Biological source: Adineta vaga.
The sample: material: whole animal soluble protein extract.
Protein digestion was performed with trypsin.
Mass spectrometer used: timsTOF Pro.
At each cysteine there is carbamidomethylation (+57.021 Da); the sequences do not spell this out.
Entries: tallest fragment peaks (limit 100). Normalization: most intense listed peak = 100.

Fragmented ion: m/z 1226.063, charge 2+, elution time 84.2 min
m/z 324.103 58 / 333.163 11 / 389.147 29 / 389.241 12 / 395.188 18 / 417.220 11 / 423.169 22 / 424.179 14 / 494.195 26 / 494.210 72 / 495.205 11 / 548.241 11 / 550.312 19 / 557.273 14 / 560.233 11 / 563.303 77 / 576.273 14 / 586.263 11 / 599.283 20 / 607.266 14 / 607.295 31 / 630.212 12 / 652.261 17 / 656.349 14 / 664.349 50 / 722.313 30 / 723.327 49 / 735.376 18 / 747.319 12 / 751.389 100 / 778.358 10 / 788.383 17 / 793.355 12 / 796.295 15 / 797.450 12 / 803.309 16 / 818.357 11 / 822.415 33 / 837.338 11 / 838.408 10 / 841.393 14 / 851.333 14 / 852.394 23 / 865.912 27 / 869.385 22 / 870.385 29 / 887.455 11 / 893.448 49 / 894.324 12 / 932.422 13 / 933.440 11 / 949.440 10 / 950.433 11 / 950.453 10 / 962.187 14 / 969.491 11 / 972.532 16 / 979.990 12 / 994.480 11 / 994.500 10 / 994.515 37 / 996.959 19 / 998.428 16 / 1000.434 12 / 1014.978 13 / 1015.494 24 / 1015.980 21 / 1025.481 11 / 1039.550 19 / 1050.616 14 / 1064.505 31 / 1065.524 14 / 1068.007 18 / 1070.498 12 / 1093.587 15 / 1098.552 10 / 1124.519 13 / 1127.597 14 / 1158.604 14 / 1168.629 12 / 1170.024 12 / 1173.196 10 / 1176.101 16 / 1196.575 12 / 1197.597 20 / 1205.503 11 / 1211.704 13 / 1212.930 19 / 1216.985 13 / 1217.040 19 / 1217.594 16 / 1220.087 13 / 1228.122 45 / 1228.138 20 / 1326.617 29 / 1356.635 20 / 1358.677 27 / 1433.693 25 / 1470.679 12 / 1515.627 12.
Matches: {"CYVALDFEQEMATAASTSSLEK": 0.99}
Modified residues: only the fixed ones; Calculated mass: 2450.0981 Da; Intensity explained: 36%; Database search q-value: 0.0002; Neutral mass: 2450.111 Da; Peptide ends: one end was not made by the enzyme; Order not fixed by the main ion series: C1-Y2, Q9-E10, L20-K22
Interpreted peaks: 324.103 = b2, 389.147 = QEM internal, 389.241 = y3, 423.169 = b3, 494.210 = b4, 563.303 = y5, 607.295 = b5, 664.349 = y6, 722.313 = b6, 751.389 = y7, 822.415 = y8, 841.393 = a7, 869.385 = b7, 893.448 = y9, 994.500 = y10, 998.428 = b8, 1014.978 = y19++, 1064.505 = y20++, 1065.524 = y11, 1196.575 = y12, 1217.040 = p-H2O++